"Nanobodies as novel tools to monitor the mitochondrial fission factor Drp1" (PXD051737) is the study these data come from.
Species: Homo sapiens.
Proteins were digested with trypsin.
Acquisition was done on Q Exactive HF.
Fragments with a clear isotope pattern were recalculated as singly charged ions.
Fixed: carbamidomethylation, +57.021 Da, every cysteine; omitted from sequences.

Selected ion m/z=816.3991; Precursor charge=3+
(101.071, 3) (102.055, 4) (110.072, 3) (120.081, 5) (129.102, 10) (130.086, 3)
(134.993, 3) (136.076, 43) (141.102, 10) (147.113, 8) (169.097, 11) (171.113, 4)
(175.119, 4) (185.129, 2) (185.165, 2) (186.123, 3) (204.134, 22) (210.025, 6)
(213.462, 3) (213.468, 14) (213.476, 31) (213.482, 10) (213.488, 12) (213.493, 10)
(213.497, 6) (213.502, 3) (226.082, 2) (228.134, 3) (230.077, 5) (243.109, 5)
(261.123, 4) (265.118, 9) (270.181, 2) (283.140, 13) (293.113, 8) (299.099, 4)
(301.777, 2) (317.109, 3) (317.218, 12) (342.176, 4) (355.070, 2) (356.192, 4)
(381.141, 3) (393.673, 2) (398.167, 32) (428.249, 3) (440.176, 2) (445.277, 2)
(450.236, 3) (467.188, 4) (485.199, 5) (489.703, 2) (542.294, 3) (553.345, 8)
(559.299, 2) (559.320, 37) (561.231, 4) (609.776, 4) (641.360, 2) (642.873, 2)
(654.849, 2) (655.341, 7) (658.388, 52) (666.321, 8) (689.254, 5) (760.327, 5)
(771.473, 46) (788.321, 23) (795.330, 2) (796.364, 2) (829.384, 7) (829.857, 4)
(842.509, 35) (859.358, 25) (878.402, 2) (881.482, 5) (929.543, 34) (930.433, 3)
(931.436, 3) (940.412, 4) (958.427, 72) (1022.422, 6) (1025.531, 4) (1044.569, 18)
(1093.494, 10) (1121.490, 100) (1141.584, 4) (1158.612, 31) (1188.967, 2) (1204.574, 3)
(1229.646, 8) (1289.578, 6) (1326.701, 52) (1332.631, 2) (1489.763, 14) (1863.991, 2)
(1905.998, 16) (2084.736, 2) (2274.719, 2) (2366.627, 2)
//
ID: YESGDHVAVYPANDSALVNQLGK
Estimated confidence: 99%
Could also be: nothing close
Modified residues: none; Formula: C107H163N29O37; Calculated mass: 2446.1765 Da; Intensity explained: 80%; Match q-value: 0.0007; Species: Homo sapiens; Neutral mass: 2446.175 Da; Residues whose order the peaks leave open: Y1-E2, S3-H6
Marked peaks:
101.071 immonium Q
102.055 immonium E
110.072 immonium H
129.102 y1-H2O
130.086 y1-NH3
136.076 immonium Y
141.102 PA-CO internal
147.113 y1
169.097 PA internal
171.113 VA internal
185.129 AL internal
186.123 y2-H2O
204.134 y2
230.077 ND internal
243.109 NQ internal
261.123 YP internal
265.118 a2
270.181 VAV internal
283.140 PAN internal
293.113 b2
299.099 NDS-H2O internal
317.109 NDS internal
317.218 y3
342.176 VNQ internal
356.192 NQL internal
398.167 PAND internal
428.249 y4-NH3
445.277 y4
485.199 PANDS internal
542.294 y5-NH3
559.320 y5
609.776 b11^2
641.360 y6-NH3
654.849 y13-H2O^2
655.341 y13-NH3^2
658.388 y6
689.254 b6
760.327 a7
771.473 y7
788.321 b7
829.857 b16-H2O^2
842.509 y8
859.358 b8
929.543 y9
930.433 a9
931.436 a9 13C
940.412 b9-H2O
958.427 b9
1044.569 y10
1093.494 a10
1121.490 b10
1141.584 y11-NH3
1158.612 y11
1229.646 y12
1289.578 b12
1326.701 y13
1489.763 y14